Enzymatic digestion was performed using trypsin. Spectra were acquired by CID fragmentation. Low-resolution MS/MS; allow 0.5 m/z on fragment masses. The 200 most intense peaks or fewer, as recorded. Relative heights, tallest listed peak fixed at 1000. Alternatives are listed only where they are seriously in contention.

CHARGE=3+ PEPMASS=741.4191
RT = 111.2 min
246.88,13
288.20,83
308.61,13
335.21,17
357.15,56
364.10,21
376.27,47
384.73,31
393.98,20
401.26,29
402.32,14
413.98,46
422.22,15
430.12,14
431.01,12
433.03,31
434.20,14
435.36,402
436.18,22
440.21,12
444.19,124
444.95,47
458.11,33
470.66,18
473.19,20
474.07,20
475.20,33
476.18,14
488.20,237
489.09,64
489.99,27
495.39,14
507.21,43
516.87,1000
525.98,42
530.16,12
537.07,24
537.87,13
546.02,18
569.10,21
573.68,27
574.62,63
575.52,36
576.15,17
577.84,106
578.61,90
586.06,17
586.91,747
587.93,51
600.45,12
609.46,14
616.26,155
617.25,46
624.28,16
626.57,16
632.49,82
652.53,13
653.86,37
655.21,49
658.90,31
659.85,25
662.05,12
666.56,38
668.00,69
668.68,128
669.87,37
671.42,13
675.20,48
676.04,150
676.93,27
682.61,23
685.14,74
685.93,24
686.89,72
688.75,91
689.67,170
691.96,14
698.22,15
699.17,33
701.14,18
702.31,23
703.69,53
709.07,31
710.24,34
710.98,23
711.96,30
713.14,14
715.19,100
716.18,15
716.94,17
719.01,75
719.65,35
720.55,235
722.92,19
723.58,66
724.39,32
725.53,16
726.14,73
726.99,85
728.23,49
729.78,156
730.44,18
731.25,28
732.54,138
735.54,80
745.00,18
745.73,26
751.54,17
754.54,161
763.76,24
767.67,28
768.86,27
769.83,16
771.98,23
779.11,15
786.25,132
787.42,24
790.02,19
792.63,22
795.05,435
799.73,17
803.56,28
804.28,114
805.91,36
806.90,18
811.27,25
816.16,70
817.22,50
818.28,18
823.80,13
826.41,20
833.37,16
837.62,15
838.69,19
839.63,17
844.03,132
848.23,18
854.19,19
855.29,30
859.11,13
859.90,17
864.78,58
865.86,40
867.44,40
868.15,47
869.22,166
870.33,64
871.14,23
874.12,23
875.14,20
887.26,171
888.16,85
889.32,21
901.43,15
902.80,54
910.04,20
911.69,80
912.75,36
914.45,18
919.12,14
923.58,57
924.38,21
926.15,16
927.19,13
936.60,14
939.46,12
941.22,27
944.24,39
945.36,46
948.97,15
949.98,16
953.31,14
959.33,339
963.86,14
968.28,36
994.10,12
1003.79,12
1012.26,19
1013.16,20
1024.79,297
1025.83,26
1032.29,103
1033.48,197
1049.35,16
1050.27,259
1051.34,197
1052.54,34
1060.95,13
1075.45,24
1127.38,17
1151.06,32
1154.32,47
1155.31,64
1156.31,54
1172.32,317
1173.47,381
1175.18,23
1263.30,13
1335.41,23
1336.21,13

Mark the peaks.
288.20	y2
488.20	y4
616.26	y5
715.19	y6
944.24	y8
1075.45	y9
1172.32	y10
586.91	y10++
1335.41	y11
668.68	y11++
413.98	b2
786.25	b6
887.26	b7
444.19	b7++
1050.27	b8
754.54	b12++
804.28	b13++
1024.79	b17++
577.84	y10-H2O++
1032.29	b8-H2O
795.05	b13-H2O++
869.22	y15++ or b7-H2O
489.09	y4 13C
617.25	y5 13C
716.18	y6 13C
787.42	b6 13C
888.16	b7 13C
1051.34	b8 13C
1336.21	y11 13C

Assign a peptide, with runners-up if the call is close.
(+229.16)-AIATTVTYPMQTVQSILR
Chance of being right: 0.99
Also possible: n/a

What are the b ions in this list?
b2, b6, b7, b8, b12, b13 and b17.

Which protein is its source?
Peroxisomal membrane protein PMP34 (Slc25a17, O70579), residues 214 to 231.

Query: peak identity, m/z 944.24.
At m/z 944.24: y8, corresponding to the last 8 residues (QTVQSILR), charge 1+.